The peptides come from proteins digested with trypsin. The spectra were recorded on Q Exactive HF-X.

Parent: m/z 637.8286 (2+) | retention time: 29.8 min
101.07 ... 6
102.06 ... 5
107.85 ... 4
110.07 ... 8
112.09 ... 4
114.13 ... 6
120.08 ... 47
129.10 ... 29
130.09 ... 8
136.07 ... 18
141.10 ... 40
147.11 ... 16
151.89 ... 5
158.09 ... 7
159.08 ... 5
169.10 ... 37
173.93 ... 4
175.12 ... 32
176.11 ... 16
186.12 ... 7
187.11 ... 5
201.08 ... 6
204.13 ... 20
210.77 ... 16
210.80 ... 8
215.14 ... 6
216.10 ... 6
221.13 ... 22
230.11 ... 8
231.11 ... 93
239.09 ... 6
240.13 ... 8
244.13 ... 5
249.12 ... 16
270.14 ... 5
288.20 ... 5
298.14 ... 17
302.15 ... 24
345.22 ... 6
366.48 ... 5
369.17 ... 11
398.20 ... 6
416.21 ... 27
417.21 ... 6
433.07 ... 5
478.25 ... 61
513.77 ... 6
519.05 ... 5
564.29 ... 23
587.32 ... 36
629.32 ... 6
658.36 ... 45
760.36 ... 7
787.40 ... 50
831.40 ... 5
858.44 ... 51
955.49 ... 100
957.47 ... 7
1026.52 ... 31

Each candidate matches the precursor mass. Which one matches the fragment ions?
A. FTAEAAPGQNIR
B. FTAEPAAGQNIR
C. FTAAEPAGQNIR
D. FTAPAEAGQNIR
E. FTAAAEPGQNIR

Answer: D
Matching b and y ions: 9 for A, 10 for B, 10 for C, 13 for D and 9 for E.

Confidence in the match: 99%
Peaks accounted for:
101.07	Q immonium
102.06	E immonium
112.09	R-NH3 immonium
120.08	F immonium
141.10	int. AP-CO
158.09	y1-NH3
169.10	int. AP
175.12	y1
221.13	a2
231.11	b2-H2O
240.13	int. APA
249.12	b2
270.14	int. TAP
288.20	y2
298.14	int. PAE
302.15	b3-H2O
369.17	int. APAE
417.21	b4
478.25	y9^2
513.77	y10^2
564.29	y11^2
587.32	y5
629.32	p-NH3^2
658.36	y6
787.40	y7
858.44	y8
955.49	y9
1026.52	y10